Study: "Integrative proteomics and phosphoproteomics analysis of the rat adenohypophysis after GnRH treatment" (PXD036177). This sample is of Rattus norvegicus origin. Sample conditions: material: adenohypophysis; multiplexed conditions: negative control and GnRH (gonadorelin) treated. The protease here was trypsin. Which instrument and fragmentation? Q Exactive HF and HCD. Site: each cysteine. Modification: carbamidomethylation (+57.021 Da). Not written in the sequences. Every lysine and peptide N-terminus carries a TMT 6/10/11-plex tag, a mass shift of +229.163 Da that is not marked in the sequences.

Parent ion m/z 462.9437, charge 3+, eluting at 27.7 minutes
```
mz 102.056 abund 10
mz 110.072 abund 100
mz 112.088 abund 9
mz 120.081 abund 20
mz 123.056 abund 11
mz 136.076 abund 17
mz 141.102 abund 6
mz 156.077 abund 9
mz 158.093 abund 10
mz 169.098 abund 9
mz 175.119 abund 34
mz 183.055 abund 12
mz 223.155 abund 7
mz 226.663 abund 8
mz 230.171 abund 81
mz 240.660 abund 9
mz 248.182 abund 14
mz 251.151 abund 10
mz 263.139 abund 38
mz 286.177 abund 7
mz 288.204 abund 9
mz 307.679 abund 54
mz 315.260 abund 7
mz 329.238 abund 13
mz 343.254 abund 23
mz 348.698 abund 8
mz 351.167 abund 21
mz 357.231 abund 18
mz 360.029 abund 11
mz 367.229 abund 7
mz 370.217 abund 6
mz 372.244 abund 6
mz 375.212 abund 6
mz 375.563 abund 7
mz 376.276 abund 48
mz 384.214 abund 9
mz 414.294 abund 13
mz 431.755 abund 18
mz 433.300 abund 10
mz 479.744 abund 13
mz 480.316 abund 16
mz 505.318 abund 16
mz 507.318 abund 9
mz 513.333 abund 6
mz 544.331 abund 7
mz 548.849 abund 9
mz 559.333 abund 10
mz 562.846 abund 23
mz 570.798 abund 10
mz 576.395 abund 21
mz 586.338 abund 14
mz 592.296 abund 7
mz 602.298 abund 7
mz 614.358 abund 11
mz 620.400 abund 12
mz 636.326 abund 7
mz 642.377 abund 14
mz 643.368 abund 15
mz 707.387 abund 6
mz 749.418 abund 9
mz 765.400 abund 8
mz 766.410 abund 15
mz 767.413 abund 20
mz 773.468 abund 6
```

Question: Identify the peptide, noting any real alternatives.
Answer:
1) TLDHAIMK 0.95

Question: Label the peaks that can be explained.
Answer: 376.276 [y1] | 507.318 [y2] | 620.400 [y3] | 559.333 [b3] | 348.698 [b4^2] | 384.214 [b5^2] | 749.418 [b5-18] | 375.212 [b5-18^2] | 431.755 [b6-18^2] | 110.072 [H immonium] | 230.171 [intact tag]

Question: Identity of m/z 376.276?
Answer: Identity of m/z 376.276: y1 - the last residue (K), charge 1+.

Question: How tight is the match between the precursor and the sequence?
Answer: The m/z calculates to 462.9442, so the error is -1.0 ppm.

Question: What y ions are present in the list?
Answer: y1, y2 and y3.

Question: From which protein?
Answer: DNA repair protein RAD50 (Rad50, Q9JIL8), residues 1127 to 1134.